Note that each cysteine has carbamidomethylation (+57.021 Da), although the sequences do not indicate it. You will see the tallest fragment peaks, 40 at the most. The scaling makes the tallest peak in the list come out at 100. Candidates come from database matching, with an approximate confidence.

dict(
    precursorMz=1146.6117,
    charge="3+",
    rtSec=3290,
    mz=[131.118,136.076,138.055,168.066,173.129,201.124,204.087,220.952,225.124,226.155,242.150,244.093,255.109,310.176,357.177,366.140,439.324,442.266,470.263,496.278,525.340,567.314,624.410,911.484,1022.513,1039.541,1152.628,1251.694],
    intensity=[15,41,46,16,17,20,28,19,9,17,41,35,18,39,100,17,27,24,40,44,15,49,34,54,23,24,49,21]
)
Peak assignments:
  310.176 y2 +YK
  496.278 y4 +SV
  567.314 y5 +A
  911.484 y9
  1039.541 y10 +Q
  1152.628 y11 +L
  1251.694 y12 +V
  242.150 b2 +IQ
  357.177 b3 +D
  470.263 b4 +I
  1022.513 y10-NH3
  225.124 b2-NH3
  442.266 a4
  173.129 internal-LS-CO
  201.124 internal-LS
  226.155 internal-PK
  244.093 internal-QD
  525.340 internal-PKVTV
  624.410 internal-PKVTVV
  136.076 immonium Y
Possible peptides:
1) IQDILSEEPKVTVVYAENGTVLQGSTVASVYK, 0.90
Modifications: none
Precursor mass error: +4.5 ppm
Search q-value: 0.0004
From protein: Paraoxonase (PON1, F7DTV1)

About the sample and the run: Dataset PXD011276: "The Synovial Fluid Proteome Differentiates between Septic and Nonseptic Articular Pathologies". Sample origin: Equus caballus. Sample details: material: synovial fluid; health: osteoarthritis; extract: ProteoMiner low-abundance protein enrichment, on-bead tryptic digest. Digest: trypsin. The mass spectrometer used for acquisition was Q Exactive.